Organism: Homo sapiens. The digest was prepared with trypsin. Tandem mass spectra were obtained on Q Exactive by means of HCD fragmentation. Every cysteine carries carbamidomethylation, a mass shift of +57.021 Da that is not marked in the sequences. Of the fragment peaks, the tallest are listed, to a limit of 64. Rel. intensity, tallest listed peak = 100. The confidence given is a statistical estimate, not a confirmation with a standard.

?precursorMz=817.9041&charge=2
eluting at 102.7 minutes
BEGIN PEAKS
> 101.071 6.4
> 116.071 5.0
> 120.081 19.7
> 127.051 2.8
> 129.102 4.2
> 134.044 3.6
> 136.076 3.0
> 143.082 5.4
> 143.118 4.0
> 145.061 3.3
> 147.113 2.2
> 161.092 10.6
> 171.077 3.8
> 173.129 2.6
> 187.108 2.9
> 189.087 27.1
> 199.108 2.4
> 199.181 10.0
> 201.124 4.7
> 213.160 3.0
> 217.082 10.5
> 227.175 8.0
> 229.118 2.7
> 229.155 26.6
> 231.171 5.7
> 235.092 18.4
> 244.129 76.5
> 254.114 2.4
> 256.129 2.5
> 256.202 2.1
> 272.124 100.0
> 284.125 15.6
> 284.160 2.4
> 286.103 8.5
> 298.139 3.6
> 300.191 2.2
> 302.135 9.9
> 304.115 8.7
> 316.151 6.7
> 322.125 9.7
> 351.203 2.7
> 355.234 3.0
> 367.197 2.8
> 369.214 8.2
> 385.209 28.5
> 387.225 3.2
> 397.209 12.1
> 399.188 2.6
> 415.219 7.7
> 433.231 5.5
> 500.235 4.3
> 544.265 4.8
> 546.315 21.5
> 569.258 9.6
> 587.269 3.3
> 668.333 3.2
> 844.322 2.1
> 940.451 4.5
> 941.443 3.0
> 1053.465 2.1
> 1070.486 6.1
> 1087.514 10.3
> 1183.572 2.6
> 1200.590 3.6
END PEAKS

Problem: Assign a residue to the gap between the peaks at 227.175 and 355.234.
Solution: gap=128.059; residue=glutamine (Q); residue mass=128.059

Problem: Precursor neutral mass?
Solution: 1633.794 Da = 2 × (m/z − 1.00728).

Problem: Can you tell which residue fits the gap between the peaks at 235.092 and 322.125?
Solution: That is a gap of 87.033, so it matches serine (S) (residue mass 87.032).

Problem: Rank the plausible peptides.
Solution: ILQGNENGNFIISTD
Confidence: firm, 99%
Other candidates: -

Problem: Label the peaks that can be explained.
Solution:
101.071 → Q immonium
120.081 → F immonium
134.044 → y1
199.181 → a2
217.082 → y2-H2O
227.175 → b2
235.092 → y2
304.115 → y3-H2O
322.125 → y3
355.234 → b3
940.451 → b9
1070.486 → b10-NH3
1087.514 → b10
1183.572 → b11-NH3
1200.590 → b11

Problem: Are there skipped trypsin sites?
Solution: There are none.

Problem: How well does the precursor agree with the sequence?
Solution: m/z (calc) = 817.9047; error = -0.7 ppm.